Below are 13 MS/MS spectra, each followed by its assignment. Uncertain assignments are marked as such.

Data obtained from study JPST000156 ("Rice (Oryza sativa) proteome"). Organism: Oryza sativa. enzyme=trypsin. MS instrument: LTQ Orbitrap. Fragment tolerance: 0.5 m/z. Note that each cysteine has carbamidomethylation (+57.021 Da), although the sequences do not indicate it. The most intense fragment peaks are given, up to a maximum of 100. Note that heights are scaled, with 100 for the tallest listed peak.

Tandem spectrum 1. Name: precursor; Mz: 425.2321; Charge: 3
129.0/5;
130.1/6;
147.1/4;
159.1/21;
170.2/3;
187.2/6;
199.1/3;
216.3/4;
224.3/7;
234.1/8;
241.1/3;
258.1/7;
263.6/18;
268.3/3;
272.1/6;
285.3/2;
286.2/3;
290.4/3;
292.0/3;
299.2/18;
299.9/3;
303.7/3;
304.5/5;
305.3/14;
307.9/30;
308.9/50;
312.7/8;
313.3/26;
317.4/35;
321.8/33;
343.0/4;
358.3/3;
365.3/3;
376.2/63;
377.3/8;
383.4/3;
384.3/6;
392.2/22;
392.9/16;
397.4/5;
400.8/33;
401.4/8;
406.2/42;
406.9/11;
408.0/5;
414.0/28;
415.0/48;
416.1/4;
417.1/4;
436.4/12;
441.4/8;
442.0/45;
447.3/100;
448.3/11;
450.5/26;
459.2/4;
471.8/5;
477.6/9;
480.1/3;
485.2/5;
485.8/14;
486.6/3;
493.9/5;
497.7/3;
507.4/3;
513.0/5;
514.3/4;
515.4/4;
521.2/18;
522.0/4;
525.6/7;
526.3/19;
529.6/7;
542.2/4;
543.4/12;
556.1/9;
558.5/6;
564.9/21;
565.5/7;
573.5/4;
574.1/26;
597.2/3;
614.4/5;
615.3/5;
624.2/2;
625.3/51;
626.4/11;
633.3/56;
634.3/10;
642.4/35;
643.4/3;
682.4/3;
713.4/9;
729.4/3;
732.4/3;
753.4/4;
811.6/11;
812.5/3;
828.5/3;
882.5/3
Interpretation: no confident match

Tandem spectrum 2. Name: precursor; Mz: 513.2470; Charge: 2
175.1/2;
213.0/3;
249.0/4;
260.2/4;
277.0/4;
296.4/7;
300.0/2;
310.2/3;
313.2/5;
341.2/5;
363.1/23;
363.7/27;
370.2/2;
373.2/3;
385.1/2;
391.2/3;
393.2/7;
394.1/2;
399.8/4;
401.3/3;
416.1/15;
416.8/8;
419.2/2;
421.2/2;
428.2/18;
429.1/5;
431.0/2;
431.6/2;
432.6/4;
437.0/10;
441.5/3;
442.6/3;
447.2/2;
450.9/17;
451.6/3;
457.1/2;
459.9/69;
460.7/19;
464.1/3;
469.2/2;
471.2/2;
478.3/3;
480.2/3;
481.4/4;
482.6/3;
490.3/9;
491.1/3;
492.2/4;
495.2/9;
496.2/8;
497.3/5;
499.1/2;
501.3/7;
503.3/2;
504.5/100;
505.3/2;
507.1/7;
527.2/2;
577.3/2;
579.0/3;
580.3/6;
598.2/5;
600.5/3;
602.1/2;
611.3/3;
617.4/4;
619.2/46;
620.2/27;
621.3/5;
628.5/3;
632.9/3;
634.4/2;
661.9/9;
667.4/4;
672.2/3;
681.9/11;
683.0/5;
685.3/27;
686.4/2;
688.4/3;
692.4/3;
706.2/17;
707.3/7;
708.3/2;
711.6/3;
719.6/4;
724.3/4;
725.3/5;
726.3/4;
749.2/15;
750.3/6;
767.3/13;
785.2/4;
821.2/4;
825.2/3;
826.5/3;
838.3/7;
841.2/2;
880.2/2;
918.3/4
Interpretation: no peptide assigned

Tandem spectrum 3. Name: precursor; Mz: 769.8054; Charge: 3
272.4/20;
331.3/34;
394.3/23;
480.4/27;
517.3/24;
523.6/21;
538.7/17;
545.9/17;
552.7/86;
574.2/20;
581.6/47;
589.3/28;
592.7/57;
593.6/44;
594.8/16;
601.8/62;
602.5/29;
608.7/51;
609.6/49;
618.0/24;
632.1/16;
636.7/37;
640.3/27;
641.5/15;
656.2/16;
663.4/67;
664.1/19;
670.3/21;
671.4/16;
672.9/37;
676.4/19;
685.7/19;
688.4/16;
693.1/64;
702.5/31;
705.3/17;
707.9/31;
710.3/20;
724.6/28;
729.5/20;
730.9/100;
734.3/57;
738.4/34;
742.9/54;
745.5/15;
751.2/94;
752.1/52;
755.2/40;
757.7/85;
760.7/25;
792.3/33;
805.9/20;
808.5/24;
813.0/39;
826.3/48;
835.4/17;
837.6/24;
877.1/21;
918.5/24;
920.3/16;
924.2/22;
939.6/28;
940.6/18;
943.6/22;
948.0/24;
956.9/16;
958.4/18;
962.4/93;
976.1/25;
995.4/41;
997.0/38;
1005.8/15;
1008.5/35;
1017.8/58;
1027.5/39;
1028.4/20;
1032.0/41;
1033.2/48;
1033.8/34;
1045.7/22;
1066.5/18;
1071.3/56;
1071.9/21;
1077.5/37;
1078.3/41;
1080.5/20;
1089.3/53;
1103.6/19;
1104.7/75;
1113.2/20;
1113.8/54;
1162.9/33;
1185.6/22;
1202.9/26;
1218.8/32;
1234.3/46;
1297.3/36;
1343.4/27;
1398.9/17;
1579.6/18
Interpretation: none found

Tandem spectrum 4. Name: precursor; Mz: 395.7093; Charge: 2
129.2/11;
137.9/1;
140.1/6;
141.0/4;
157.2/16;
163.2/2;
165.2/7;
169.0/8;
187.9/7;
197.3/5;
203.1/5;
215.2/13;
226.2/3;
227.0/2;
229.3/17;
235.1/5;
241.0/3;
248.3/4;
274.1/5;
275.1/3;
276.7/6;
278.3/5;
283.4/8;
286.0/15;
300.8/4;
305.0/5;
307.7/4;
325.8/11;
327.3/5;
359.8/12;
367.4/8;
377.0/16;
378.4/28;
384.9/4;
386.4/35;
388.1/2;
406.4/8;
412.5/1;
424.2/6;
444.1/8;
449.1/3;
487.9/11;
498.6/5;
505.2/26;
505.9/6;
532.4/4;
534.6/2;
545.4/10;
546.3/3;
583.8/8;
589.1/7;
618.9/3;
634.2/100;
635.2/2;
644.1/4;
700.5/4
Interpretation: GVEVCVK 90%
Molecular formula: C33H59N9O11S | Monoisotopic mass: 789.4055 Da
Peak assignments: y3 = 406.4; y4 = 505.2; y5 = 634.2; b2 = 157.2; b3 = 286.0; b5 = 545.4; y2-NH3 = 229.3; a2 or y1-H2O = 129.2; precursor-H2O++ = 386.4; b5 isotope = 546.3; y5 isotope = 635.2

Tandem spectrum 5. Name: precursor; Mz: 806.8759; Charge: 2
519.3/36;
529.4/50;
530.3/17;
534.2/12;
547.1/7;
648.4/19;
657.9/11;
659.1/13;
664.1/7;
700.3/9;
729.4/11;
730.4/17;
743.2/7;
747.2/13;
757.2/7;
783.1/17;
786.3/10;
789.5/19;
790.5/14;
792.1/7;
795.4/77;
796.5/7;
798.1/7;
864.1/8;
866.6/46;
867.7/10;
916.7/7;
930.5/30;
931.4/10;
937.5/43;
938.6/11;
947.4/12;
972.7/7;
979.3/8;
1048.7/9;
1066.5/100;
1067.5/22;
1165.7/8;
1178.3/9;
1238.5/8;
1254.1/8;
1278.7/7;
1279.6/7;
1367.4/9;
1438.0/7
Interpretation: EGFNVEAAFECIAR 99%
Molecular formula: C70H105N19O23S | Monoisotopic mass: 1611.7351 Da
Peak assignments: y4 = 519.3; y5 = 648.4; y6 = 795.4; y7 = 866.6; y8 = 937.5; y9 = 1066.5; y9++ = 534.2; y10 = 1165.7; b5 = 547.1; b7 = 747.2; b12 = 1367.4; b5-H2O = 529.4; b7-H2O = 729.4; b7-NH3 = 730.4; b9-H2O = 947.4; precursor-H2O++ = 798.1; y6 isotope = 796.5; y7 isotope = 867.7; y8 isotope = 938.6; y9 isotope = 1067.5

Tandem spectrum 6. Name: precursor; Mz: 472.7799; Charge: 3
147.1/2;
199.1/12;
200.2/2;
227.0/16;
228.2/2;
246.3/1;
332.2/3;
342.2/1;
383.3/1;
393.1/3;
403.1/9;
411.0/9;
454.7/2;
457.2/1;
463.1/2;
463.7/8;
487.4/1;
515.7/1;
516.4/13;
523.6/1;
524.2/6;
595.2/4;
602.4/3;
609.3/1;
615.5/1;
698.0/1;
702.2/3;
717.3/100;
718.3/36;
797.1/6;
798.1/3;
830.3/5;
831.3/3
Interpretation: no peptide assigned

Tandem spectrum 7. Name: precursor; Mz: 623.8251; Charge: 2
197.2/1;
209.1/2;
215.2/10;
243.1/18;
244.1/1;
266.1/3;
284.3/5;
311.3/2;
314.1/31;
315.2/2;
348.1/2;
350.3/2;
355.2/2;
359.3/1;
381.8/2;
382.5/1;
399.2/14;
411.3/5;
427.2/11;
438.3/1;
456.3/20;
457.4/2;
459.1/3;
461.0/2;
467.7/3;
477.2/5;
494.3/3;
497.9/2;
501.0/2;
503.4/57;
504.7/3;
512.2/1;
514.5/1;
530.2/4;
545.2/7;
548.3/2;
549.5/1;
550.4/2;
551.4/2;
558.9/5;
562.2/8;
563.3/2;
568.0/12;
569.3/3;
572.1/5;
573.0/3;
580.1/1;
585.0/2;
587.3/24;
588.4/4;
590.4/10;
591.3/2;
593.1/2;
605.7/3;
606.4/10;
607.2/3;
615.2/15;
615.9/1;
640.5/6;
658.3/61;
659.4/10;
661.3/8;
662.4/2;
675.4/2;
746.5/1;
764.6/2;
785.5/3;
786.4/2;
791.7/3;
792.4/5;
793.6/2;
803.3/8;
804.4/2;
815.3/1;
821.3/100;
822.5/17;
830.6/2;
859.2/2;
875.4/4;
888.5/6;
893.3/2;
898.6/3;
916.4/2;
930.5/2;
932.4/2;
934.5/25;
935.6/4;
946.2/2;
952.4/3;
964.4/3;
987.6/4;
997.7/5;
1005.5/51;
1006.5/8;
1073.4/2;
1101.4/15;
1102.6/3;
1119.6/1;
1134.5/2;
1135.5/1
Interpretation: unknown

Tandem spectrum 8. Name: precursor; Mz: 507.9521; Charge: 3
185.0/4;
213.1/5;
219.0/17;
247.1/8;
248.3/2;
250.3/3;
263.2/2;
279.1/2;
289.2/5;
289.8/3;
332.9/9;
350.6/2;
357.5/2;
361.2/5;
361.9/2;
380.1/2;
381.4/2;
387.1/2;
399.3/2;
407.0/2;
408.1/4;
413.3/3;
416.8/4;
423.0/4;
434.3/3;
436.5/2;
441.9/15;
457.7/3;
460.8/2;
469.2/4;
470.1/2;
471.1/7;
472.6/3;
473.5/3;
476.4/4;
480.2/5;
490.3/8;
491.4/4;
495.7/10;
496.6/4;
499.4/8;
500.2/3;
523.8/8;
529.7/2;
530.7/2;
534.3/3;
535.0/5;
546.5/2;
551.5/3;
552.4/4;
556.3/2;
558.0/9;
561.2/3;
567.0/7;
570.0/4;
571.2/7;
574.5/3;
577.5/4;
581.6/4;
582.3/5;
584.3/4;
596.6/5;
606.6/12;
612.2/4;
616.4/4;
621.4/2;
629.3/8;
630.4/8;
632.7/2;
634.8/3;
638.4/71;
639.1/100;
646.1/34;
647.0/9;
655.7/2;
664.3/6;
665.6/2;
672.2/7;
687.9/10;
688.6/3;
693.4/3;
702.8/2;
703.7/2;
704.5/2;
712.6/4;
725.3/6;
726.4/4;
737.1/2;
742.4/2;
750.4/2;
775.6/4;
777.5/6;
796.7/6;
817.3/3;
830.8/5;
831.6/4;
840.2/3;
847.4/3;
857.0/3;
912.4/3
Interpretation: FVNDLHALISPPAK 75%
Peak assignments: y5 = 499.4; y12++ = 638.4; y13++ = 687.9; b2 = 247.1; b3 = 361.2; a2 = 219.0; y5 isotope = 500.2

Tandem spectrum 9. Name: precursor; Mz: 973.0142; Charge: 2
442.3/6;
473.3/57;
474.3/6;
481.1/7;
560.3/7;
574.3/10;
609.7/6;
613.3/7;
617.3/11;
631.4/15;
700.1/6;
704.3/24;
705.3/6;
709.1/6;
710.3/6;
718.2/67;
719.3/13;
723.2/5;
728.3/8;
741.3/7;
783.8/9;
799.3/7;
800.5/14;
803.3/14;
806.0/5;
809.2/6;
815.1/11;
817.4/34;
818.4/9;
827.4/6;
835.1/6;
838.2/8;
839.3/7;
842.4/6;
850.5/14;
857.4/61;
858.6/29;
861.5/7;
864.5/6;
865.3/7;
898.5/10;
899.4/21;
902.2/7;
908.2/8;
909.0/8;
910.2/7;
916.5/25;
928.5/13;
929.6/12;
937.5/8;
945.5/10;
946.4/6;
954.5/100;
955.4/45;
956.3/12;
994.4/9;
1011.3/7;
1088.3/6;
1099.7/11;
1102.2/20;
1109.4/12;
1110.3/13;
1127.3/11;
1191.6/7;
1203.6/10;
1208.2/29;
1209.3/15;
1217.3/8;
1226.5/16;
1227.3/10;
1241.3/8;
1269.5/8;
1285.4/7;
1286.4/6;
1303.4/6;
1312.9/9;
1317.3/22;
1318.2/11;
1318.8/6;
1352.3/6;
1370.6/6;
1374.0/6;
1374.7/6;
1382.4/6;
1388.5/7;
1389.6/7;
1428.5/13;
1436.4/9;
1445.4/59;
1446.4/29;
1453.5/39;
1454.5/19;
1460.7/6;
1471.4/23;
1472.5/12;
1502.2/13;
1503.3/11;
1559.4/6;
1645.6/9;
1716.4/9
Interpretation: no peptide assigned

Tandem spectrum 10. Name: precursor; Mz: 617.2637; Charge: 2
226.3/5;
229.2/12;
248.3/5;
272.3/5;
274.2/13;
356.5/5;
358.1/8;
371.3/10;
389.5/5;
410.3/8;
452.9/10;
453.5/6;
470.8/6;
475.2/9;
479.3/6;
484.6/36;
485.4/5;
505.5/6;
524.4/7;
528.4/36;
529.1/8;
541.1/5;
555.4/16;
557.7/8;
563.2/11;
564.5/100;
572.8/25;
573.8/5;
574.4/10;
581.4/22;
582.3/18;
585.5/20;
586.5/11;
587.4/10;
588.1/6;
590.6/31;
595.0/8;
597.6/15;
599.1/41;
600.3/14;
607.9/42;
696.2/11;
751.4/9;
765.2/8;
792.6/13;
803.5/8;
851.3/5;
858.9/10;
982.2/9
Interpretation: no reliable match

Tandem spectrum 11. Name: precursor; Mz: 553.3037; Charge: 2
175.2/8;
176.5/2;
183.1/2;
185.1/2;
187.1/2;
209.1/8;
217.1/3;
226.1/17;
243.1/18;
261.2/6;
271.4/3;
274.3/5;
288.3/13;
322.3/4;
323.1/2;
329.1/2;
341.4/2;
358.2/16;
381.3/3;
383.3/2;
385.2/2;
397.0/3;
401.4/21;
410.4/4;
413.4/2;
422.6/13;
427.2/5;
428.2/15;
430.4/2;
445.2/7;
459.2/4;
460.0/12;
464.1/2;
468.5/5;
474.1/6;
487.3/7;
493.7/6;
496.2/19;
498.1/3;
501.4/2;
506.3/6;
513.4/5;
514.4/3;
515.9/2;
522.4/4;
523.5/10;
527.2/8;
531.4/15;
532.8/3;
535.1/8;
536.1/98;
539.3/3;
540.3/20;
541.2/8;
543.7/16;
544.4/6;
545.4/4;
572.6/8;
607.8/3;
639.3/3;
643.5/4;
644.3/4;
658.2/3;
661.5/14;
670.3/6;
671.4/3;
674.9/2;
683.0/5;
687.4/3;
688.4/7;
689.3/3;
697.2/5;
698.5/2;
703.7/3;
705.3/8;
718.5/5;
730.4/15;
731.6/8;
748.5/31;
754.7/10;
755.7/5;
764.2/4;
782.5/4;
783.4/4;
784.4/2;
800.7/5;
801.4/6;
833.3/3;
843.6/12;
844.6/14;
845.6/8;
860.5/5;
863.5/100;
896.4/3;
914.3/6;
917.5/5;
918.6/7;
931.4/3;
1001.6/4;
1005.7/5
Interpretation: NQDSIFLLR 99%
Molecular formula: C49H80N14O15 | Monoisotopic mass: 1104.5928 Da
Peak assignments: y1 = 175.2; y2 = 288.3; y3 = 401.4; y5 = 661.5; y6 = 748.5; y7 = 863.5; b2 = 243.1; b3 = 358.2; b4 = 445.2; b6 = 705.3; y3-H2O = 383.3; y4-NH3 = 531.4; b2-NH3 = 226.1; b4-H2O = 427.2; b4-NH3 = 428.2; b5-H2O = 540.3; b6-H2O = 687.4; b6-NH3 = 688.4; b7-NH3 = 801.4; b5-H2O isotope = 541.2; b6-NH3 isotope = 689.3

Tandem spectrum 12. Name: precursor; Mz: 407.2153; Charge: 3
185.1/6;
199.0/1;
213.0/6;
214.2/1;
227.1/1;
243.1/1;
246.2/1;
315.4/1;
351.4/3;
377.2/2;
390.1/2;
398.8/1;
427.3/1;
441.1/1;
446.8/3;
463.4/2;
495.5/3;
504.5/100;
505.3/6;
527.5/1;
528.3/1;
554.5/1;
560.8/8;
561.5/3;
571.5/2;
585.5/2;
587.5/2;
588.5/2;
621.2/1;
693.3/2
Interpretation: VIDLDHPDAPK 95%
Molecular formula: C54H86N14O18 | Monoisotopic mass: 1218.6245 Da
Peak assignments: y8++ = 446.8; y9++ = 504.5; y10++ = 560.8; b2 = 213.0; a2 = 185.1

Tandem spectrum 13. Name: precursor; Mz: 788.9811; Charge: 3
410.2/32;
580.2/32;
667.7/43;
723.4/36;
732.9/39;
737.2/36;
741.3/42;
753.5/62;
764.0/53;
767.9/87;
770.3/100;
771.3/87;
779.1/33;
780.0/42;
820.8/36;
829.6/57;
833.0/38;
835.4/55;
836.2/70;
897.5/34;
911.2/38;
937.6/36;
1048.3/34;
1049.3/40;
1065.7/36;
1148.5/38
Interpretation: no confident match